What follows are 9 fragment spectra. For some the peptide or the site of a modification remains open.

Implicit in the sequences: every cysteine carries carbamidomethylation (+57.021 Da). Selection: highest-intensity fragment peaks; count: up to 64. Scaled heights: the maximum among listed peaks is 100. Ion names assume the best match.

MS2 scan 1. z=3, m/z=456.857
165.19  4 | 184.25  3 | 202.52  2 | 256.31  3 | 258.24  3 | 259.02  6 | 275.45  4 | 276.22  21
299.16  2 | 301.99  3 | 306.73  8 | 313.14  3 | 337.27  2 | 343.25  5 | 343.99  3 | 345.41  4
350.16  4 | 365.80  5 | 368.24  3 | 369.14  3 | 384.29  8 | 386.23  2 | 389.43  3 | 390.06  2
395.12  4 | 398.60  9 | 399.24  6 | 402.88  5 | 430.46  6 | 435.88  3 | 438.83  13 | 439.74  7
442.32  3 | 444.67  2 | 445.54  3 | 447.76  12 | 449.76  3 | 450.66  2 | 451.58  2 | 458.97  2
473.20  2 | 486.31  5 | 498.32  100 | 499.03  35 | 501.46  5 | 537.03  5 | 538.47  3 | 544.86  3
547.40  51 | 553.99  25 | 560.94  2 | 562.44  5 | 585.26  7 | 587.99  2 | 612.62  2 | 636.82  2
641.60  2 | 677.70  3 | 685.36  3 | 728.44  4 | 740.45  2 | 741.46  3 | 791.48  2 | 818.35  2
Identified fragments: y9(2+) at 547.40 | b2 at 276.22 | y9-H3PO4(2+) at 498.32
Best match: FQLDHEAGES[Phospho]R 0.85
Molecular formula: C54H82N17O23P

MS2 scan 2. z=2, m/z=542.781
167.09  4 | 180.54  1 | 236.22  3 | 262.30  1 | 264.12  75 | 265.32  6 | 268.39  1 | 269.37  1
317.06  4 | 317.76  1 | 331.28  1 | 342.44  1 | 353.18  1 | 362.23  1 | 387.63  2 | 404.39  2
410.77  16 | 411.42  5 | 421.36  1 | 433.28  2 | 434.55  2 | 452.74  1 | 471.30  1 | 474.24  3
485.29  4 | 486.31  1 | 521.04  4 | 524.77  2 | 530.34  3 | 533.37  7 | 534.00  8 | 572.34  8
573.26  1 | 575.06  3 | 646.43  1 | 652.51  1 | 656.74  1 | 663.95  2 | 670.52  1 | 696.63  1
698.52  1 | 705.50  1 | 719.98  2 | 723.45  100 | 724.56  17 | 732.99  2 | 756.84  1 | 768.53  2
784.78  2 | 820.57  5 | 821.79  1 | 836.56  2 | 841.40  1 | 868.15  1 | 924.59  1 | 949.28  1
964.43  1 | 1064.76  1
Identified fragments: y3 at 317.06 | y7 at 723.45 | y8 at 820.57 | y8(2+) at 410.77 | b5 at 572.34 | b2-H3PO4 at 167.09 | b3-H3PO4 at 264.12 | b5-H3PO4 at 474.24 | b7-H3PO4 at 670.52 | precursor-H2O(2+) at 534.00 | b5 isotope at 573.26 | y7 isotope at 724.56
Best match: S[Phospho]PPPLPVAAR 0.90
Molecular formula: C46H78N13O15P

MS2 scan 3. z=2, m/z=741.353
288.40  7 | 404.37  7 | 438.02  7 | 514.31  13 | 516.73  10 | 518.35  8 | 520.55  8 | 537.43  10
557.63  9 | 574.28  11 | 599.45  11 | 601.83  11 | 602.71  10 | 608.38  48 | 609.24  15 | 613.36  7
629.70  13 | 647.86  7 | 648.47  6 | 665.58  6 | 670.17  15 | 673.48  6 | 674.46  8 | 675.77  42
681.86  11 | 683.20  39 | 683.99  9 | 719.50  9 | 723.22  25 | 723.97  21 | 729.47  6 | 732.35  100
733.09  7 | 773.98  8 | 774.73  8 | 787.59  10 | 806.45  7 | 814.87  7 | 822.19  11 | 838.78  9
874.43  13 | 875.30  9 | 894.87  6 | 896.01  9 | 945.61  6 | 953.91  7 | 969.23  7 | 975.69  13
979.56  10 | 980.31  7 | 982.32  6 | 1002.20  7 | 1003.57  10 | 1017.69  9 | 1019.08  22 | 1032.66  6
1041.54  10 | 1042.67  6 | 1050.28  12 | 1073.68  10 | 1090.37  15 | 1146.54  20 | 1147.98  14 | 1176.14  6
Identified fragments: y2 at 288.40 | y4 at 514.31 | y7 at 787.59 | y8 at 874.43 | y8(2+) at 438.02 | y9 at 975.69 | y10 at 1032.66 | y10(2+) at 516.73 | y12 at 1146.54 | b7 or y13-H3PO4(2+) at 608.38 | precursor-H2O(2+) at 732.35 | y8 isotope at 875.30
Best match: APS[Phospho]GGGTSSADLLLR 0.99
Molecular formula: C58H101N18O25P

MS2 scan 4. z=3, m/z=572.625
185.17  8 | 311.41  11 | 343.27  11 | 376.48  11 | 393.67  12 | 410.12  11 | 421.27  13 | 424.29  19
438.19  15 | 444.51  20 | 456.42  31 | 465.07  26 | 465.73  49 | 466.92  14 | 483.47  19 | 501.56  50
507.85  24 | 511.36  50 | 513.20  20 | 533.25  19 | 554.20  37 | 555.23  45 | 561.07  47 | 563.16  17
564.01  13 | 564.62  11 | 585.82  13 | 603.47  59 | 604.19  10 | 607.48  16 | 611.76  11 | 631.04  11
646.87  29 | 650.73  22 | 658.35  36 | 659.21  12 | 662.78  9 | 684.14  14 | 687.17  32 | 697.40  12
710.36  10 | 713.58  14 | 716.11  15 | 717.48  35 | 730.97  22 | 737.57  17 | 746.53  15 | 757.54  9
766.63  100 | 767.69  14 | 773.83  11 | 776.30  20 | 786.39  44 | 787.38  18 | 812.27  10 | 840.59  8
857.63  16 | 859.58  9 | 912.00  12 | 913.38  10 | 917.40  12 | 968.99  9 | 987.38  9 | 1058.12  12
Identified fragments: y3 at 424.29 | y4 at 511.36 | y5 at 658.35 | y7 at 786.39 | y9(2+) at 465.07 | y13(2+) at 631.04 | y14(2+) at 687.17 | y15(2+) at 730.97 | y16(2+) at 766.63 | b2 at 185.17 | b4 at 343.27 | b5 at 456.42 | b10 at 859.58 | b11(2+) at 465.73 | b14(2+) at 603.47 | b15(2+) at 646.87 | y5 isotope at 659.21 | y7 isotope at 787.38
Best match: ALASISSASAAGAFSYNK 0.99
Molecular formula: C75H118N20O26

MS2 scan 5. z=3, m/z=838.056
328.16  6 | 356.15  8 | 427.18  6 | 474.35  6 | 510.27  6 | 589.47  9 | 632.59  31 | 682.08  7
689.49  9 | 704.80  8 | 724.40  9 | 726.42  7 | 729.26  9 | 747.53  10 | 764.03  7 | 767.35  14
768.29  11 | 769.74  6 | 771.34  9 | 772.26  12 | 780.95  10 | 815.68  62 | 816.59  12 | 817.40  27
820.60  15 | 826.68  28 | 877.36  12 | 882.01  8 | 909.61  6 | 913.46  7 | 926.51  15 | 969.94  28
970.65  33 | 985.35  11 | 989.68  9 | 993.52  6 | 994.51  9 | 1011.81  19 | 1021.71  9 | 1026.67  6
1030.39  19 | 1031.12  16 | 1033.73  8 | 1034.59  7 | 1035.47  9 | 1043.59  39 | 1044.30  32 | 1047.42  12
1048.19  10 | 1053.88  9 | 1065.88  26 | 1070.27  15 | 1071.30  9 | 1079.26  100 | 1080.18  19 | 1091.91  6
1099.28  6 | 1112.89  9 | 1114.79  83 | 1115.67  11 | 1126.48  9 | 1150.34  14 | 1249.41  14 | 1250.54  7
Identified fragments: y4 at 474.35 | y11(2+) at 632.59 | y12(2+) at 682.08 | y15(2+) at 817.40 | y17(2+) at 926.51 | y18(2+) at 969.94 | y19(2+) at 1043.59 | y20(2+) at 1079.26 | y21(2+) at 1114.79 | y22(3+) at 767.35 | b5 at 356.15 | b6 at 427.18 | b14 at 1249.41 | y13-H3PO4(2+) at 689.49 | y16-H2O(2+) at 882.01 | y19-H3PO4(2+) at 994.51 | b12-H2O(2+) at 510.27 | a5 at 328.16 | b18-H3PO4(2+) or b17(2+) at 820.60 | y22(2+) or b13 at 1150.34 | b14 isotope at 1250.54
Best match: AAAAAAM[Oxidation]SAM[Oxidation]ASLVSHS[Phospho]PSTLDLAR 0.45; alternatively AAAAAAM[Oxidation]SAM[Oxidation]ASLVSHSPS[Phospho]TLDLAR 0.20; alternatively AAAAAAM[Oxidation]SAM[Oxidation]ASLVSHSPST[Phospho]LDLAR 0.15; alternatively AAAAAAM[Oxidation]SAM[Oxidation]ASLVS[Phospho]HSPSTLDLAR 0.10
The peaks do not settle the modification site.

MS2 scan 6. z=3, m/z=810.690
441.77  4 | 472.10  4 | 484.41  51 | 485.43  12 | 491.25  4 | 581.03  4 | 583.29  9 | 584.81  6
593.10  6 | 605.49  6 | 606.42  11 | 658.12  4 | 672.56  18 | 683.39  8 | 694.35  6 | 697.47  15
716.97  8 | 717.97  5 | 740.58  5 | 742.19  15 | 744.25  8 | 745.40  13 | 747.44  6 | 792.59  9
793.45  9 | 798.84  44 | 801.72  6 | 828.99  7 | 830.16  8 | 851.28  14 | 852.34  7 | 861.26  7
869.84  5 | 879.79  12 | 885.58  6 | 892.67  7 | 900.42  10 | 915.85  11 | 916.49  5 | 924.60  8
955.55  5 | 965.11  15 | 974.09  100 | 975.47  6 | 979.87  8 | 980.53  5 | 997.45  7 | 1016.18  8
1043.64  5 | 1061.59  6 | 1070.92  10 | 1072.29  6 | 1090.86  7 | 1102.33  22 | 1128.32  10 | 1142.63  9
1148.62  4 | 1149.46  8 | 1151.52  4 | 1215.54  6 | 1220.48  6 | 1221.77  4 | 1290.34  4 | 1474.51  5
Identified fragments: y4 at 484.41 | y5 at 583.29 | y11 at 1221.77 | b18(2+) at 924.60 | b19(2+) at 974.09 | b22(2+) at 1128.32 | b13-H3PO4(2+) at 584.81 | b17-H2O(2+) at 851.28 | b19-H2O(2+) at 965.11 | y4 isotope at 485.43
Best match: VPLEAGS[Phospho]SSDGEGQS[Phospho]SAQVPVLR 0.15; alternatively VPLEAGS[Phospho]SSDGEGQSS[Phospho]AQVPVLR 0.10; alternatively VPLEAGSS[Phospho]SDGEGQS[Phospho]SAQVPVLR 0.10; alternatively VPLEAGSS[Phospho]SDGEGQSS[Phospho]AQVPVLR 0.05
The peaks do not settle the modification site.

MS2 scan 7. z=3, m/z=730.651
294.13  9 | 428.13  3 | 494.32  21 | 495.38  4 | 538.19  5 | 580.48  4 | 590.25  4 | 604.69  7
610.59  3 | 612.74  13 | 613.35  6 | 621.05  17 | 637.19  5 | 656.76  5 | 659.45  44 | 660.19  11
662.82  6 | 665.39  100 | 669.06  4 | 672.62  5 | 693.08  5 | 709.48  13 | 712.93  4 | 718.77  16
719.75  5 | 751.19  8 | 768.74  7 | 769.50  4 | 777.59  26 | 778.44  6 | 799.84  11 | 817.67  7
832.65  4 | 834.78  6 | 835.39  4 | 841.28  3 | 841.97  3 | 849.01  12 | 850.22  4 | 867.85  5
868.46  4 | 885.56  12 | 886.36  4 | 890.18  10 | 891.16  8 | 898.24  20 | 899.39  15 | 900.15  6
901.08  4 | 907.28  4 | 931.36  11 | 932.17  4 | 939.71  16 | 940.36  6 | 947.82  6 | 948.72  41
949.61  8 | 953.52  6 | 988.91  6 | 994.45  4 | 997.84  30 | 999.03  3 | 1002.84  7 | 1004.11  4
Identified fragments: y2 at 294.13 | y4 at 494.32 | y7 at 885.56 | y15(2+) at 777.59 | y19(2+) at 997.84 | y19(3+) at 665.39 | b6 at 637.19 | b8 at 751.19 | b17(2+) at 849.01 | y18-H3PO4(2+) at 898.24 | y19-H2O(3+) at 659.45 | b17-H3PO4(2+) at 799.84 | y10(2+) or y17(3+) at 612.74 | b19(2+) or y19-H3PO4(2+) at 948.72 | y4 isotope at 495.38 | y7 isotope at 886.36
Best match: VPTGS[Phospho]DGGAGSPNKFEDAEFK 0.55; alternatively VPT[Phospho]GSDGGAGSPNKFEDAEFK 0.45
The peaks do not settle the modification site.

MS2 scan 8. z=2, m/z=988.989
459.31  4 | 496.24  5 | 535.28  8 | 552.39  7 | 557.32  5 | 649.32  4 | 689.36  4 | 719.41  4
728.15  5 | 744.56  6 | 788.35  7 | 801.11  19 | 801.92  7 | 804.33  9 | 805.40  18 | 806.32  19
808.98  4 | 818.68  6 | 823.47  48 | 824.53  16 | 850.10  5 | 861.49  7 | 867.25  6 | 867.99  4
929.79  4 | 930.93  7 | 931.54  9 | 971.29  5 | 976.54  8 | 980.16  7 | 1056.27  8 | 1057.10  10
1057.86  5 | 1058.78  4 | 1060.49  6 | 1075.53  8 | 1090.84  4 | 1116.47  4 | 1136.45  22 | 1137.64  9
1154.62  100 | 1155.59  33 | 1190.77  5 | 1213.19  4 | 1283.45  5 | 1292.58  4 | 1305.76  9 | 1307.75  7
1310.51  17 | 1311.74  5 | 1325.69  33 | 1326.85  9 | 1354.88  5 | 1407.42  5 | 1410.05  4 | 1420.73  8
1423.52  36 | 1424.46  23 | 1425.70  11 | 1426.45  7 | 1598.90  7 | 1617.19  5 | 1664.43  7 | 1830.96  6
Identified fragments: y10 at 1154.62 | y12 at 1310.51 | y13 at 1425.70 | b6 at 552.39 | b9 at 823.47 | b18 at 1830.96 | y5-H2O at 557.32 | y12-H2O at 1292.58 | b6-NH3 at 535.28 | b7-H2O at 649.32 | b9-H2O or y15(2+) at 805.40 | y16-H3PO4(2+) or b9-NH3 at 806.32 | b12-H3PO4 or y10-H2O at 1136.45 | precursor-H2O(2+) at 980.16 | b9 isotope at 824.53 | y10 isotope at 1155.59
Best match: GNPVAIDGVPM[Oxidation]S[Phospho]PATILTK 0.95
Molecular formula: C83H142N21O30PS

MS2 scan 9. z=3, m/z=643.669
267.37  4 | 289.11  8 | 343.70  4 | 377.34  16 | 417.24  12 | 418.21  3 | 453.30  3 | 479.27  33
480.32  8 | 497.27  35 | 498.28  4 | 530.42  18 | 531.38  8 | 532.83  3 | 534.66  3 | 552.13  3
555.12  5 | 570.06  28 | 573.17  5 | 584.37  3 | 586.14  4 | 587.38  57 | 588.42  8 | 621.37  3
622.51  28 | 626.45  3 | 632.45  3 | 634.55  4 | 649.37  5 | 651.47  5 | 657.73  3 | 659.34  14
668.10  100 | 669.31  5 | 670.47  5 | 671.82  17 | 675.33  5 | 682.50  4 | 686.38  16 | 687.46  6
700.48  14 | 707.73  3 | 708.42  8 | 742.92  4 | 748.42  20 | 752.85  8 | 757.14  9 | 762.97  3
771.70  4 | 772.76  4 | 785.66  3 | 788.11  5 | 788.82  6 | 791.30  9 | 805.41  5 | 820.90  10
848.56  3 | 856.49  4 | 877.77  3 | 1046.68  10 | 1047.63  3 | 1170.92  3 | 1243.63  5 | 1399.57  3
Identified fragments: y2 at 289.11 | y3 at 417.24 | y4 at 530.42 | y5 at 587.38 | y6 at 686.38 | y6(2+) at 343.70 | y7 at 785.66 | y8 at 856.49 | y12(2+) at 570.06 | y14(2+) at 668.10 | y16(2+) at 752.85 | b8 at 791.30 | b9 at 848.56 | b14 at 1243.63 | b14(2+) at 622.51 | b15(2+) at 671.82 | b16 at 1399.57 | b16(2+) at 700.48 | b17(2+) at 757.14 | b18(2+) at 820.90 | b6-H3PO4 at 497.27 | b13-H3PO4 at 1046.68 | b16-H3PO4(2+) at 651.47 | y14-NH3(2+) or y14-H2O(2+) at 659.34 | y3 isotope at 418.21 | b6-H3PO4 isotope at 498.28 | y4 isotope at 531.38 | y5 isotope at 588.42 | y6 isotope at 687.46 | b13-H3PO4 isotope at 1047.63
Best match: S[Phospho]SVAGLPVGPGAAVVGLQNR 0.55; alternatively SS[Phospho]VAGLPVGPGAAVVGLQNR 0.45
The peaks do not settle the modification site.

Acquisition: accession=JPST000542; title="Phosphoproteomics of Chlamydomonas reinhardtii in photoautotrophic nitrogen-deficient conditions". The study asks which phosphorylation events depend on the kinase TAR1 in Chlamydomonas reinhardtii under photoautotrophic nitrogen-deficient conditions with air containing 5% CO2. Wild type, the tar1-1 mutant and a third line (C1, probably a complemented line) were sampled at 0, 0.5 and 6 h, with four replicates each, for phosphoproteomics. Protein digestion was performed with trypsin. Instrument = LTQ Orbitrap. Fragment m/z values are accurate only to about 0.5.